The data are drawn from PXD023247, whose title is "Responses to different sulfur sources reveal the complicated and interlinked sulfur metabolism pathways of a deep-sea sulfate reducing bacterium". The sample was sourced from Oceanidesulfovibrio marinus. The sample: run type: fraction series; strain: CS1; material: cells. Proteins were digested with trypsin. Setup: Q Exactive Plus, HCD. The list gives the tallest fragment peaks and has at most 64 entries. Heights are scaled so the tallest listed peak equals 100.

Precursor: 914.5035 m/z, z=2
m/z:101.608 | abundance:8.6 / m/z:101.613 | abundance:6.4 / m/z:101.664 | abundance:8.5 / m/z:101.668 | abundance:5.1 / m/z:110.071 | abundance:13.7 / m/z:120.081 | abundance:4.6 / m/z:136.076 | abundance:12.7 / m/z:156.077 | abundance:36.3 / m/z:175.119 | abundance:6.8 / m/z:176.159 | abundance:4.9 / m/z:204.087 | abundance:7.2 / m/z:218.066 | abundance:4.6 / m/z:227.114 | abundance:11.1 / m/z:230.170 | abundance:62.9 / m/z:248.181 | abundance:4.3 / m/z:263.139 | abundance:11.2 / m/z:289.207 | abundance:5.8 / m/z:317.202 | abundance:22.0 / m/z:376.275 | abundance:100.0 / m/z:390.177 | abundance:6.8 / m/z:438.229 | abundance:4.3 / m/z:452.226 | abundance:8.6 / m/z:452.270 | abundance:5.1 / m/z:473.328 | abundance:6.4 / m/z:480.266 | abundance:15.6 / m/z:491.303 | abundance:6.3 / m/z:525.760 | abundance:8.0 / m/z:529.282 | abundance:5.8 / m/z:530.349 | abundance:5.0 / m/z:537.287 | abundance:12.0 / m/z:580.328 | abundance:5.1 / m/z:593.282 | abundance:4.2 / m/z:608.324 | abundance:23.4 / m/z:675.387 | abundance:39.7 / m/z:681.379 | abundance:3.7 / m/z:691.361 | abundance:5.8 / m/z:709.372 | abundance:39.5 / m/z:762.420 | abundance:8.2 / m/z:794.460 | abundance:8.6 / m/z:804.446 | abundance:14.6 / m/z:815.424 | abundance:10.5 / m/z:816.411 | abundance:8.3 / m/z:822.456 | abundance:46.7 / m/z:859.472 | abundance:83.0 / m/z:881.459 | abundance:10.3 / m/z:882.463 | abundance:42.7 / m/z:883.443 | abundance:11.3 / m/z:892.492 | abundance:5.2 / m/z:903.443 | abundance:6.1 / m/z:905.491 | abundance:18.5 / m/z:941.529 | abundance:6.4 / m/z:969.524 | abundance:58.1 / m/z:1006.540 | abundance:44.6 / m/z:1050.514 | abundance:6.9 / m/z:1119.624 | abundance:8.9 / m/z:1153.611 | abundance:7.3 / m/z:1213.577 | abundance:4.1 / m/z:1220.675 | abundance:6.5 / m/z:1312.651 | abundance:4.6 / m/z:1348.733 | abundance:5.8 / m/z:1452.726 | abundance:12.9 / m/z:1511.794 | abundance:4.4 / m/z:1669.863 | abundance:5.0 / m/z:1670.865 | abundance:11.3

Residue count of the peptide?
13 amino acid residues.

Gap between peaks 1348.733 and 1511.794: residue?
Measured gap 163.061 versus residue mass 163.063: a match to tyrosine (Y).

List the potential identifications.
1. (tmt)-SYGATIFPSPSDK(tmt) | 99%

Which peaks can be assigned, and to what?
376.275 y1
491.303 y2
675.387 y4
762.420 y5
859.472 y6
1006.540 y7
1119.624 y8
1220.675 y9
1348.733 y11
1511.794 y12
317.202 b1
480.266 b2
537.287 b3
608.324 b4
709.372 b5
822.456 b6
969.524 b7
1153.611 b9
1452.726 b12
691.361 b5-H2O
804.446 b6-H2O
289.207 a1
452.270 a2
580.328 a4
681.379 a5
794.460 a6
941.529 a7
905.491 parent-H2O^2
120.081 Imm-F
136.076 Imm-Y
230.170 whole tag

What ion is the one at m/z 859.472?
The ion y6 accounts for m/z 859.472: the last 6 residues (PSPSDK), charge 1+.

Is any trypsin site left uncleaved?
It has none.

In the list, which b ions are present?
b1, b2, b3, b4, b5, b6, b7, b9 and b12.

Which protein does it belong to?
Tryptophan synthase beta chain (trpB, A0ABX6NIE9), residues 175 to 187.